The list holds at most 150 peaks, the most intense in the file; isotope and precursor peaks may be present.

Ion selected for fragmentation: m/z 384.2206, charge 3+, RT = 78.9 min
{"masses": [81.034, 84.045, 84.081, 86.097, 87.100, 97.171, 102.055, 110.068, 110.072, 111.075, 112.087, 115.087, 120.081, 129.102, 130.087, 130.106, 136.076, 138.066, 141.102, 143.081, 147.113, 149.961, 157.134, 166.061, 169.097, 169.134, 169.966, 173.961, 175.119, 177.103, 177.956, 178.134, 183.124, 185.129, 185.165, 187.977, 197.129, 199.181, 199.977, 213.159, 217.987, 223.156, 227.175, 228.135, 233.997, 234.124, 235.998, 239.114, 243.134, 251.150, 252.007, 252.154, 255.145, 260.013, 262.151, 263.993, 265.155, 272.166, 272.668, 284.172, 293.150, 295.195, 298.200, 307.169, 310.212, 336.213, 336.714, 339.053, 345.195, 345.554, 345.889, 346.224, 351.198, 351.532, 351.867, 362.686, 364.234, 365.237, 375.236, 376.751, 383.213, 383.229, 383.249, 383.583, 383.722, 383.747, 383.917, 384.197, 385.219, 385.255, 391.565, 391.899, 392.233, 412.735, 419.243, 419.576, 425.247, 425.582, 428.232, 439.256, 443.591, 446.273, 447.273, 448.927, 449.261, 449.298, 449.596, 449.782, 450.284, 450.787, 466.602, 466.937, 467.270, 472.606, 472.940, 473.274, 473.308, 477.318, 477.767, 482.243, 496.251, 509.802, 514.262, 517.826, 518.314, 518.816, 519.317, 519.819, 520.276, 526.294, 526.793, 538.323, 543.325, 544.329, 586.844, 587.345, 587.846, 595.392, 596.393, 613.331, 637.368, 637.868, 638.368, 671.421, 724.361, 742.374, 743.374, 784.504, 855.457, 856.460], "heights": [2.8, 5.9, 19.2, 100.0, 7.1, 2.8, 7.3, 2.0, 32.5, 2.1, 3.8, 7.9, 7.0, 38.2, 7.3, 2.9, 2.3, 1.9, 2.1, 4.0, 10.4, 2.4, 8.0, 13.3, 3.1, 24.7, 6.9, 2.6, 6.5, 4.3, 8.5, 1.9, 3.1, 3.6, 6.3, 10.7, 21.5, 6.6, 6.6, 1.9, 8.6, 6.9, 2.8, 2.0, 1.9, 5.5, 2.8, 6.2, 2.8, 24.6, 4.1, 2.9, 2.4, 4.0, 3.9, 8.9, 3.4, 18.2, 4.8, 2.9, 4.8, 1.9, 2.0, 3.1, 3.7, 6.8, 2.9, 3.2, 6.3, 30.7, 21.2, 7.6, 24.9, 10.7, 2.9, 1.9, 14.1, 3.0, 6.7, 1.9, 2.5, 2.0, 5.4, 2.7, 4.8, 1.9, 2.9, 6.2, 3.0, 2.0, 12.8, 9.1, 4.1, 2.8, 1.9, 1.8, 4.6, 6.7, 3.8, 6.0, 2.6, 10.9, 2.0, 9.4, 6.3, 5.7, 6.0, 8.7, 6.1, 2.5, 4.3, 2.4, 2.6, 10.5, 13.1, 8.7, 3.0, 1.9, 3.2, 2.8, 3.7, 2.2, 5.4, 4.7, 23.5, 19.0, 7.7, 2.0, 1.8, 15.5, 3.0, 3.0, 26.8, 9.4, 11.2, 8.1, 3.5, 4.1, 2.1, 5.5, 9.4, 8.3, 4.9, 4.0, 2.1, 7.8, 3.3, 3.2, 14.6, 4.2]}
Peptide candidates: {"VPVIEVETHK": "99%"}
Calculated monoisotopic mass: 1149.6394 Da; Share of listed intensity explained: 37%; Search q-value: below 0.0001; Protein's organism: Drosophila melanogaster; Neutral mass: 1149.640 Da
Annotated peaks: 86.097 is Imm-L/I, 129.102 is y(1)-H2O, 110.072 is Imm-H, 351.198 is y(9)³⁺, 169.134 is a(2), 197.129 is b(2), 84.081 is Imm-K-NH3, 526.294 is y(9)²⁺, 855.457 is y(7), 351.532 is y(9)³⁺ 13C, 147.113 is y(1), 742.374 is y(6), 130.087 is y(1)-NH3, 102.055 is Imm-E, 87.100 is Imm-L/I 13C, 439.256 is int(PVIE), 84.045 is Imm-E-H2O, 613.331 is y(5), 514.262 is y(4), 856.460 is y(7) 13C, 428.232 is y(7)²⁺, 496.251 is y(4)-H2O, 310.212 is int(PVI), 743.374 is y(6) 13C, 477.767 is y(8)²⁺, 307.169 is y(5)²⁺, 526.793 is y(9)²⁺ 13C, 538.323 is b(5), 284.172 is y(2), 351.867 is y(9)³⁺ 13C2, 130.106 is y(1)-H2O 13C, 724.361 is y(6)-H2O, 111.075 is Imm-H 13C, 362.686 is y(6)-H2O²⁺

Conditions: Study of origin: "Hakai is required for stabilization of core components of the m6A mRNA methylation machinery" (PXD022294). Organism: Drosophila melanogaster. The sample: strain: S2R+; material: cells; genotype: control knockdown (lacZ dsRNA). Proteins were proteolysed with trypsin. Peptides were fragmented with HCD and the spectra were recorded on Q Exactive Plus.